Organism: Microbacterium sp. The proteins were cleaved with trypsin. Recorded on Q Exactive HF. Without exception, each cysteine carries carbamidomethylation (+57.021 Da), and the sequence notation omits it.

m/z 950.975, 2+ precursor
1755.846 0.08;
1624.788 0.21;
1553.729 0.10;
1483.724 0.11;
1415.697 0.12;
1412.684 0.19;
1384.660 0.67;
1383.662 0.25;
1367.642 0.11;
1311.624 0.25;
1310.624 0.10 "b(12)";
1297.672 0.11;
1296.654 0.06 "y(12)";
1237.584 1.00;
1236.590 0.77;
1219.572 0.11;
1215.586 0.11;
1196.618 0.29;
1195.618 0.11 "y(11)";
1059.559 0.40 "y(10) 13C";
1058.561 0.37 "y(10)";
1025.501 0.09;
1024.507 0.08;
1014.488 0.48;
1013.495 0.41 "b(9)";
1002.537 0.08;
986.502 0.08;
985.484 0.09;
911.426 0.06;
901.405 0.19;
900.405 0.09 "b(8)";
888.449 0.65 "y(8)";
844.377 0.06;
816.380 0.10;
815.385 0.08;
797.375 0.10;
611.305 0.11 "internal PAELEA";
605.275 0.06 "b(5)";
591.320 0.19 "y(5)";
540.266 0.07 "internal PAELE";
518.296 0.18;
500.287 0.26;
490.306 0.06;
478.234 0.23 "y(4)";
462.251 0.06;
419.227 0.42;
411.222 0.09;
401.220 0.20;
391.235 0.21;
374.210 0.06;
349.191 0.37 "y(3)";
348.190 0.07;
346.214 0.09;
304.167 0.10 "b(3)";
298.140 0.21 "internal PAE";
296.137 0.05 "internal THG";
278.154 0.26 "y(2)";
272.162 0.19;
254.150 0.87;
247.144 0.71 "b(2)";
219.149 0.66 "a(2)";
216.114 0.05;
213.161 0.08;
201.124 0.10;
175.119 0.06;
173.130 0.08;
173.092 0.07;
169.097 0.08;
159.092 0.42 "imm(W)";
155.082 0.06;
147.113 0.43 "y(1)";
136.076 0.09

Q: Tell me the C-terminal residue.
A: Lysine, K.

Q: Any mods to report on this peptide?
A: No modifications to list.

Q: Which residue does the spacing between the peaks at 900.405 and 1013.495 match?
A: The step is 113.090; leucine or isoleucine (L/I) has residue mass 113.084 and matches it.

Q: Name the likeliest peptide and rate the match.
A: VFGWDTHGLPAELEAMK (confidence 0.90)
Apparently also in the isolation window: ATVFVFPDLNTGNNTYK (2+), giving b(2) 173.092, b(3) 272.162, b(4) 419.227, b(5) 518.296, y(8) 911.426, y(9) 1024.507, y(11) 1236.590, y(12) 1383.662